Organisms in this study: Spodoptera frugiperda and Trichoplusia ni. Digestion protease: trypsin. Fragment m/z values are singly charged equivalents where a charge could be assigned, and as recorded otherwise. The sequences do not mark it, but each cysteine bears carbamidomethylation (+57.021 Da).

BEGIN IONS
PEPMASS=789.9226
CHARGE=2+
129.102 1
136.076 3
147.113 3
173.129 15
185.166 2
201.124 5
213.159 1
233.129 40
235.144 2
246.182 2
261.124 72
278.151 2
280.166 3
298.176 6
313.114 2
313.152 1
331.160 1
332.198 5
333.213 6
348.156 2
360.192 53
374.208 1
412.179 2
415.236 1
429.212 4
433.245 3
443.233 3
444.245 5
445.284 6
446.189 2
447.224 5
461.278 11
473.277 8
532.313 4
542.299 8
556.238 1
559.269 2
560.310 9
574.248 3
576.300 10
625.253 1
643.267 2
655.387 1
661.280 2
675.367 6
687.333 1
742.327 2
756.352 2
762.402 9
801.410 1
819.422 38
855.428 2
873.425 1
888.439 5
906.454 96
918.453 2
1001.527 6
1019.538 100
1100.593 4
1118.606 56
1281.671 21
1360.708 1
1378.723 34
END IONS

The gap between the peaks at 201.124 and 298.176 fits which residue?
Between the peaks lies a gap of 97.052, matching proline (P), for which the residue mass is 97.053.

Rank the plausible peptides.
  SLPYVISGSVDQSVK [99%]

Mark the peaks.
147.113 -> y1, 246.182 -> y2, 333.213 -> y3, 461.278 -> y4, 576.300 -> y5, 675.367 -> y6, 762.402 -> y7, 819.422 -> y8, 906.454 -> y9, 1019.538 -> y10, 1118.606 -> y11, 1281.671 -> y12, 1378.723 -> y13, 201.124 -> b2, 298.176 -> b3, 560.310 -> b5, 129.102 -> y1-18, 444.245 -> y4-17, 559.269 -> y5-17, 801.410 -> y8-18, 888.439 -> y9-18, 1001.527 -> y10-18, 1100.593 -> y11-18, 1360.708 -> y13-18, 280.166 -> b3-18, 443.233 -> b4-18, 542.299 -> b5-18, 655.387 -> b6-18, 173.129 -> a2, 532.313 -> a5, 185.166 -> int(VI-28), 213.159 -> int(VI), 233.129 -> int(PY-28), 261.124 -> int(PY), 331.160 -> int(SGSV), 360.192 -> int(PYV), 374.208 -> int(LPY), 473.277 -> int(LPYV), 136.076 -> imm(Y)

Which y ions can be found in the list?
y1, y2, y3, y4, y5, y6, y7, y8, y9, y10, y11, y12 and y13.